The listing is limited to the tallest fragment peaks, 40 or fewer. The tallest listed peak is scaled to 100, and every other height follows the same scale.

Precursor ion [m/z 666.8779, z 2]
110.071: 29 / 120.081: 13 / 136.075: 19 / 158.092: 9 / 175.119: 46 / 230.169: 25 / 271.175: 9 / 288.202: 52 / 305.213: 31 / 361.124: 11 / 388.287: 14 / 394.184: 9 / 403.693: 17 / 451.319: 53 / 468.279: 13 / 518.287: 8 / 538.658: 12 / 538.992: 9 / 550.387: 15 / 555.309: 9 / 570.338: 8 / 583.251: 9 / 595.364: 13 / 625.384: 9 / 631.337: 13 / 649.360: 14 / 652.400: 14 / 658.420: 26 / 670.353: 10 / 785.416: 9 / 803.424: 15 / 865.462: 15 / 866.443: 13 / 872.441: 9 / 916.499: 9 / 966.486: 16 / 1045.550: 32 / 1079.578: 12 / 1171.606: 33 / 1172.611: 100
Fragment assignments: y2 = 288.20; y1 = 175.12; b6 = 1045.55; whole tag = 305.21; imm Y = 136.08; b4 = 803.42; imm F = 120.08; b1 = 468.28; y2-NH3 = 271.18; b2 = 555.31; b4-H2O = 785.42; b5 = 916.50; y1-NH3 = 158.09
Best candidate: [TMTpro]-YSFTIELR
Match confidence: confident, 99%
Could also be: none in contention
Modified residues: a TMTpro tag on the N-terminus; Formula: C56[13C]7H98N12[15N]2O17; Monoisotopic mass: 1331.7410 Da; Mass error: +0.2 ppm; Explained intensity: 34%; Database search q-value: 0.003; Source protein: Carboxypeptidase B2 (Cpb2, Q9JHH6); Protein positions: 379-386; Taxon: Mus musculus

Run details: The sample is from Mus musculus. Sample conditions: strain: C57BL/6J; genotype: wild type; mixed in run: ages 6, 15, 24 and 30 months. Protein digestion was performed with trypsin. The measurements were made on Orbitrap Fusion Lumos.